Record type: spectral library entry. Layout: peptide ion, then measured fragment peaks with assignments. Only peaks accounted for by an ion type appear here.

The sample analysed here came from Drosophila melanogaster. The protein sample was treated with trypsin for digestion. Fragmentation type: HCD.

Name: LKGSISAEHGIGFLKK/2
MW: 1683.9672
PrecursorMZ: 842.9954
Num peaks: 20
110.072 8 imm. H
129.103 100 y1-H2O
130.087 8 y1-NH3
147.113 11 y1
242.186 21 b2
275.209 13 y2
386.240 8 b4
388.292 8 y3
499.323 8 b5
592.382 10 y5
722.404 11 y14²⁺
762.489 13 y7
786.442 8 b8
899.544 16 y8
1093.597 9 b11
1099.621 9 y10
1186.665 30 y11
1297.681 21 b13
1410.765 14 b14
1443.789 24 y14
Reliability: secure, 99%

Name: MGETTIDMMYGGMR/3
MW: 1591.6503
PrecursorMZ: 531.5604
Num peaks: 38
102.056 3 imm. E
104.054 62 imm. M
112.088 4 imm. R-NH3
136.076 65 imm. Y
158.093 5 y1-NH3
175.120 23 y1
187.072 4 int(GE)
187.145 3 int(TI-CO)
189.070 5 b2
197.129 6 int(TI-H2O)
215.140 5 int(TI)
219.081 4 int(DM-CO)
229.120 4 int(ID)
247.076 5 int(DM)
270.110 3 int(GET-H2O)
278.114 4 int(YGG)
288.120 5 int(GET)
289.134 4 y2-NH3
306.161 4 y2
318.114 8 b3
346.155 3 y3-NH3
363.182 9 y3
401.150 4 b4-H2O
403.177 6 y4-NH3
419.161 4 b4
420.204 71 y4
431.215 3 int(TTID)
502.199 7 b5-H2O
520.209 4 b5
566.243 6 y5-NH3
583.268 100 y5
615.281 5 b6-H2O
714.310 34 y6
730.316 6 b7-H2O
748.325 12 b7
845.348 11 y7
861.348 3 b8-H2O
960.379 13 y8
Reliability: secure, 99%

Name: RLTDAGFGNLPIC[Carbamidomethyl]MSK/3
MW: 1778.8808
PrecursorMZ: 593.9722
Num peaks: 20
120.082 100 imm. F
129.103 32 y1-H2O
130.087 12 y1-NH3
133.044 14 imm. C(cam)
147.113 18 y1
186.124 7 b3²⁺
244.094 14 int(DAG)
319.143 6 int(FGN)
371.175 11 int(PIC[Carbamidomethyl])
486.270 9 b4
502.216 9 int(PIC[Carbamidomethyl]M)
525.219 21 y4
557.306 8 b5
614.329 46 b6
638.301 9 y5
735.357 79 y6
761.399 12 b7
818.420 18 b8
932.460 51 b9
1002.479 7 y9-NH3
Reliability: secure, 99%

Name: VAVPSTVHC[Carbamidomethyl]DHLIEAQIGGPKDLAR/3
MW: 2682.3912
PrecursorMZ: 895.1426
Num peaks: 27
110.072 8 imm. H
143.119 21 a2
171.114 100 b2
175.120 12 y1
270.182 16 b3
359.241 24 y3
522.271 5 int(PSTVH)
563.325 7 y11²⁺
636.378 6 b7-H2O
699.419 8 y6
756.438 19 y7
805.418 31 y22³⁺
813.462 76 y8
926.548 20 y9
946.989 6 y17²⁺
1015.523 20 y18²⁺
1054.603 18 y10
1115.573 9 y20²⁺
1125.640 18 y11
1159.098 9 y21²⁺
1159.594 15 y21²⁺ isotope
1199.102 7 y22-NH3²⁺
1207.620 63 y22²⁺
1254.681 17 y12
1367.770 9 y13
1368.772 9 y13 isotope
1480.859 5 y14
Reliability: secure, 99%

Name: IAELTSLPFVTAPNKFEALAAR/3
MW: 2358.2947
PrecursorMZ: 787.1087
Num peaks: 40
102.056 14 imm. E
120.082 55 imm. F
141.103 11 int(AP-CO)
157.134 75 a2
169.098 24 int(AP)
173.093 6 int(TA)
173.129 5 int(SL-CO)
175.120 22 y1
185.129 95 b2
197.129 20 int(LT-H2O)
201.088 23 int(AE)
201.124 10 int(SL)
211.145 8 int(LP)
215.140 20 int(LT)
217.135 19 int(PF-CO)
243.135 13 int(EL)
245.130 27 int(PF)
286.177 7 a3
314.172 73 b3
344.199 23 int(PFV)
415.219 6 int(AELT)
445.246 12 int(SLPF)
501.318 7 y5
516.283 10 int(PFVTA)
597.326 9 b6-H2O
644.857 9 y12²⁺
777.427 9 y7
816.454 86 y15²⁺
872.995 14 y16²⁺
916.515 16 y17²⁺
917.015 21 y17²⁺ isotope
967.036 28 y18²⁺
1023.581 6 y19²⁺
1088.109 5 y20²⁺
1116.622 100 y10
1187.659 32 y11
1288.710 48 y12
1387.773 13 y13
1534.857 6 y14
1631.898 34 y15
Reliability: secure, 99%